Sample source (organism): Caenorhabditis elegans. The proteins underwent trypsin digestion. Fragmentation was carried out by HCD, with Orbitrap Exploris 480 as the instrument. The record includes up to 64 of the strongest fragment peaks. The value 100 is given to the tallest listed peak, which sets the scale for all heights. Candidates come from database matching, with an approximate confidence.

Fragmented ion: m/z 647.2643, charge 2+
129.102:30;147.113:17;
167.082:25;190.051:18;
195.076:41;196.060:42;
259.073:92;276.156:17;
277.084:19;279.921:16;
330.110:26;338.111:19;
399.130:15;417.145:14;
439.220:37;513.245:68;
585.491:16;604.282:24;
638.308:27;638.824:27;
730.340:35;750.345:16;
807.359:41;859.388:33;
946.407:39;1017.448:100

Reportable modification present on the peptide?
Yes. Present: oxidation on M2.

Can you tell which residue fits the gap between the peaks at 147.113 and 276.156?
Taking the difference yields 129.043, in agreement with glutamate (E), residue mass 129.043.

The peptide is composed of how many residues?
It has 10 residues.

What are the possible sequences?
EM[+15.9949]ASEYQYEK, probability 90%

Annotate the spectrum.
y1-18 129.10 | y1 147.11 | b2-18 259.07 | y2 276.16 | b2 277.08 | b3-18 330.11 | b4-18 417.15 | y3 439.22 | y5 730.34 | y6 859.39 | y7 946.41 | y8 1017.45